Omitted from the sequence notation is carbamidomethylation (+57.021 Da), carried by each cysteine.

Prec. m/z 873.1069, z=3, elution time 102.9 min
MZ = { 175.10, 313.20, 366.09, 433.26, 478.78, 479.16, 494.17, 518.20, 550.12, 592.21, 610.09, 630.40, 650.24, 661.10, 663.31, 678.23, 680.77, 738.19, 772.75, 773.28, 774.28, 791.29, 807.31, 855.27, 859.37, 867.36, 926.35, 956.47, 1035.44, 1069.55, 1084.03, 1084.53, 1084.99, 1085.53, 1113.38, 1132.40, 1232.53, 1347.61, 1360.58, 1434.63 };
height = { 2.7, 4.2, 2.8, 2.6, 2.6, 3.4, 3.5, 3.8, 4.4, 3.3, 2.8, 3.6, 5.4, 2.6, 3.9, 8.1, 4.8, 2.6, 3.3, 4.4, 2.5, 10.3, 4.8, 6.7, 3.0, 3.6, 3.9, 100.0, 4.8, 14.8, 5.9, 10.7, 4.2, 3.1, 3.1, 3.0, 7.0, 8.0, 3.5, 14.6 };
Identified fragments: y1 +R 175.10 | y9 2+ 518.20 | y12 +PNN 1360.58 | y12 2+ 680.77 | y13 2+ +D 738.19 | y19 2+ 1084.53 | b7 773.28 | b12 2+ 678.23 | y3-NH3 366.09 | y4-NH3 479.16 | y10-NH3 1132.40 | b4-H2O 433.26 | b7 isotope 774.28
Candidate peptides:
1. QPPQPPQQQLDPNNPAANWIHAR (confidence 90%)
Chemical formula: C115H173N37O34; Mass error: +1.6 ppm; Backbone bonds with an ion: 7 of 22; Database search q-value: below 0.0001; Protein: Homeobox protein Hox-D9 (Hoxd9, P28357); Location: 248-270; Protein's organism: Mus musculus

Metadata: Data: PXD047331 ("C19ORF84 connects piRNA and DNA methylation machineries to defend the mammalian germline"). Sampled organism(s): Mus musculus. Proteolytic enzyme: trypsin. MS2 spectra: HCD, acquired on Orbitrap Fusion Lumos. Fragments were measured at unit resolution, so match them within 0.5 m/z.